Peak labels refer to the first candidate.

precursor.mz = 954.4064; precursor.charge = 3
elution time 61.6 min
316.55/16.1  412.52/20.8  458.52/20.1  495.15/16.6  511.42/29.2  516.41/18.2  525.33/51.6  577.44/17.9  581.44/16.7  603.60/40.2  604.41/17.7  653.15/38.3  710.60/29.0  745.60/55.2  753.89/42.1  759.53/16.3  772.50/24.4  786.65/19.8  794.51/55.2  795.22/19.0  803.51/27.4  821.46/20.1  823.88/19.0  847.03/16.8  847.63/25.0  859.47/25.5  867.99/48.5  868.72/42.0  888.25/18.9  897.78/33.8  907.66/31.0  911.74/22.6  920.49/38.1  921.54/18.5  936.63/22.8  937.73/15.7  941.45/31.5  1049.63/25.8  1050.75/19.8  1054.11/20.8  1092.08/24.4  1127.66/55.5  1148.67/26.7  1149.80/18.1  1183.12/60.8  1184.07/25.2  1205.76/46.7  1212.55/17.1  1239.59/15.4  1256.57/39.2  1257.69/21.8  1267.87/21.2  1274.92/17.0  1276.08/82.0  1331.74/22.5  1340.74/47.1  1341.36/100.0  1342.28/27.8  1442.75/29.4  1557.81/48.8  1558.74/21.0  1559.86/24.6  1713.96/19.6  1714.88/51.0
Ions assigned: 525.33 (b_9++) | 603.60 (b_11++) | 653.15 (b_12++) | 710.60 (b_13++) | 753.89 (b_14++) | 794.51 (b_15-H2O++) | 803.51 (b_15++) | 867.99 (b_16++) | 920.49 (b_8+) | 921.54 (b_8+ iso1) | 941.45 (y_8+) | 1049.63 (b_9+) | 1050.75 (b_9+ iso1) | 1054.11 (b_20++) | 1127.66 (y_10+) | 1148.67 (b_10+) | 1149.80 (b_10+ iso1) | 1183.12 (b_22++) | 1205.76 (b_11+) | 1256.57 (y_11+) | 1257.69 (y_11+ iso1) | 1276.08 (b_24++) | 1331.74 (b_25-H2O++) | 1340.74 (b_25++) | 1442.75 (y_13+) | 1557.81 (y_14+) | 1558.74 (y_14+ iso1) | 1713.96 (y_16+)
Match: AALEKDYEEVGVDSVEGEGEEEGEEY (confidence 0.99)
Cleavages seen: 14 of 25 | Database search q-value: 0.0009 | Peptide ends: one end was not made by the enzyme | Order taken from the database: A1-E8, G17-E18, G19-E20, G23-E24

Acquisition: The biological source of the sample is Homo sapiens. Conditions of this sample: strain: HUVEC; material: cells. Peptides were produced with trypsin as the protease. Recorded with CID fragmentation (instrument: LTQ Orbitrap Elite). Fragment masses are of low resolution, good to about 0.5 m/z.